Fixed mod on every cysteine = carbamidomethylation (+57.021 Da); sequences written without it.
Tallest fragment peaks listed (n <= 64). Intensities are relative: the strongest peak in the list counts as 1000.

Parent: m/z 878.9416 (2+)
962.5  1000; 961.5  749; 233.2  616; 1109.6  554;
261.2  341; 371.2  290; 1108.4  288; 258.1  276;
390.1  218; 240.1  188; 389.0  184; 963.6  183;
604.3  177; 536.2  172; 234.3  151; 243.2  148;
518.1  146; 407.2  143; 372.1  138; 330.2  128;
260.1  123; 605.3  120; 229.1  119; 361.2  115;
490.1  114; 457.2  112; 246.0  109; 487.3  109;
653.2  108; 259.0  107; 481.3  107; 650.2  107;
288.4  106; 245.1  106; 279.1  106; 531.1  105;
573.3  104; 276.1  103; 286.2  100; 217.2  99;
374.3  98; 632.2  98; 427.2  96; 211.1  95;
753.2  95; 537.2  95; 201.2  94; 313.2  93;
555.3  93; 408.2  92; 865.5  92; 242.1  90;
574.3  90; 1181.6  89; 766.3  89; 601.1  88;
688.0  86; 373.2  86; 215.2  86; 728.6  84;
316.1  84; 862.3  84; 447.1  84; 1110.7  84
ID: FIEQMFPFINESVR, probability 99%
Mods: none
Molecular formula: C82H121N19O22S
Error: +1.8 ppm
Share of listed intensity explained: 30%
Backbone bonds with an ion: 8 of 13
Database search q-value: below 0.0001
Protein: Antilisterial bacteriocin subtilosin biosynthesis protein AlbA (albA, P71011)
Protein positions: 2-15
Protein's organism: Bacillus subtilis
Peak identities:
  961.5 y8
  233.2 a2
  261.2 b2
  1108.4 y9
  390.1 b3
  604.3 y5
  243.2 b2-H2O
  518.1 b4
  361.2 y3
  490.1 y4
  481.3 y8^2+
  632.2 b5-NH3

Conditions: Sample origin: Bacillus subtilis subsp. subtilis NCIB 3610 = ATCC 6051 = DSM 10. Protease for the digest: trypsin. Frag. method: HCD. Fragment m/z values are accurate only to about 0.5.